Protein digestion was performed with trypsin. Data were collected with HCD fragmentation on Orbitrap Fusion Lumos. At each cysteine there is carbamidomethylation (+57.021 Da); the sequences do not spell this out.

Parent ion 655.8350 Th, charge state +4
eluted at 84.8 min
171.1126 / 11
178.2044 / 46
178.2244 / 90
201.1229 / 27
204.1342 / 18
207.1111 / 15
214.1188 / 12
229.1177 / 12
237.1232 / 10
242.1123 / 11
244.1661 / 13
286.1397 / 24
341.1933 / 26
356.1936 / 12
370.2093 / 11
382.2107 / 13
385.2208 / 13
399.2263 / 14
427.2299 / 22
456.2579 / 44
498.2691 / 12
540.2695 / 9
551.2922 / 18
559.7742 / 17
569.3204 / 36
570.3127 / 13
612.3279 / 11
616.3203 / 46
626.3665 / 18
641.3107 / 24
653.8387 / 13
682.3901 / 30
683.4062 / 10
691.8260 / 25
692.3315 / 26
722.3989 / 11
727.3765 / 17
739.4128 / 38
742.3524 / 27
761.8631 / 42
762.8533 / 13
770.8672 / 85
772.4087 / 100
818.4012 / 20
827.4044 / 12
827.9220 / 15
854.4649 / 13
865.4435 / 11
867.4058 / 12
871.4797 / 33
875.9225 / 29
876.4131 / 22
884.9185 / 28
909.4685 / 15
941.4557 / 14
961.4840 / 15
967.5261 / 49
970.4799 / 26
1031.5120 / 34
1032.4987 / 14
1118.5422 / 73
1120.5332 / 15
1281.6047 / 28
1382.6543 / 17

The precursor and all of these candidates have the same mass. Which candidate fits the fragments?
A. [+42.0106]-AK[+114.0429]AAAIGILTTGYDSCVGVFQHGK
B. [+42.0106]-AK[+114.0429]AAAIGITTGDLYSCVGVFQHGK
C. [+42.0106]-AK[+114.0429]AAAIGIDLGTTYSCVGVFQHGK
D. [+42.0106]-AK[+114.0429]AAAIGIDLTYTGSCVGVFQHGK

Chosen: C ([+42.0106]-AK[+114.0429]AAAIGIDLGTTYSCVGVFQHGK).

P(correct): 99%
Matched peaks: y2 at 204.13, y3 at 341.19, y5 at 616.32, y7 at 772.41, y8 at 871.48, y9 at 1031.51, y10 at 1118.54, y10²⁺ at 559.77, y11 at 1281.60, y11²⁺ at 641.31, y12 at 1382.65, y12²⁺ at 691.83, y13²⁺ at 742.35, y14²⁺ at 770.87, y15²⁺ at 827.40, y16²⁺ at 884.92, y17²⁺ at 941.46, b2 at 356.19, b3 at 427.23, b3²⁺ at 214.12, b4 at 498.27, b6 at 682.39, b7 at 739.41, b7²⁺ at 370.21, b9 at 967.53, b11²⁺ at 569.32, y14-H2O²⁺ at 761.86, y15-H2O²⁺ at 818.40, y16-H2O²⁺ at 875.92, y16-NH3²⁺ at 876.41, b5-H2O at 551.29, int IG at 171.11, int ID-CO at 201.12, int ID at 229.12, int GID at 286.14, int K[+114.0429]AA at 385.22, int IGID at 399.23, int K[+114.0429]AAA at 456.26, y12²⁺ 13C at 692.33